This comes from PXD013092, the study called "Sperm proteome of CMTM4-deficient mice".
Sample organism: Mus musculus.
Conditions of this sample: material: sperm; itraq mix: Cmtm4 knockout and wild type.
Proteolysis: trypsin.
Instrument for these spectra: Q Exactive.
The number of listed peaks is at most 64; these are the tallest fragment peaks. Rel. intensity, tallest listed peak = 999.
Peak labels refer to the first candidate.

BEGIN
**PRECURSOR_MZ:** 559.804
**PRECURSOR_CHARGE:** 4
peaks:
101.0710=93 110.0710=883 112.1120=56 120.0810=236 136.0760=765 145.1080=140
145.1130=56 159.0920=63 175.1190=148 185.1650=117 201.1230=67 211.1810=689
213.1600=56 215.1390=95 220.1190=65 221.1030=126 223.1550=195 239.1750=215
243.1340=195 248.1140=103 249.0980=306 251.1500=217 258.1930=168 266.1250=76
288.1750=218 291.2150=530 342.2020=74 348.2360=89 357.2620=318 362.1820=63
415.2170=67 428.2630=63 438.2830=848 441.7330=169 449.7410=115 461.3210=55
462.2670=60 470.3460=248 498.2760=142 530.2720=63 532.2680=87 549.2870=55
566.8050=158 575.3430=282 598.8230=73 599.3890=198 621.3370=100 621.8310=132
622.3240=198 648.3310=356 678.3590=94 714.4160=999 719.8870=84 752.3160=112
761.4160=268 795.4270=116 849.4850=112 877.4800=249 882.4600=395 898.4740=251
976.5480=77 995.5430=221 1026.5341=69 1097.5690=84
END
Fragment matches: 101.0710 imm(Q) | 110.0710 imm(H) | 120.0810 imm(F) | 136.0760 imm(Y) | 145.1080 intact tag | 185.1650 int(VI-CO) | 201.1230 int(LS) | 213.1600 int(VI) | 215.1390 int(IE-CO) | 223.1550 int(HL-CO) | 243.1340 int(IE) | 251.1500 int(HL) | 258.1930 b1 | 266.1250 int(QH) | 288.1750 y3²⁺ | 291.2150 y1 | 342.2020 int(VIE) | 357.2620 b2 | 438.2830 y2 | 441.7330 y6²⁺ | 470.3460 b3 | 498.2760 y7²⁺ | 566.8050 y8²⁺ | 575.3430 y3 | 599.3890 b4 | 621.3370 b9²⁺ | 621.8310 y9-H2O²⁺ | 622.3240 y9-NH3²⁺ | 714.4160 b5 | 795.4270 y5 | 849.4850 a6 | 877.4800 b6 | 882.4600 y6 | 976.5480 b7 | 995.5430 y7
Peptide: (+144.10)-IVIEDYVQHLSGYHFK(+144.10) (confidence 99%)
Chemical formula: C100[13C]6H158N24[15N]2O27
Backbone bonds with an ion: 14 of 15
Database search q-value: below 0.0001
Source protein: Prostaglandin G/H synthase 2 (Ptgs2, Q05769)
Protein's organism: Mus musculus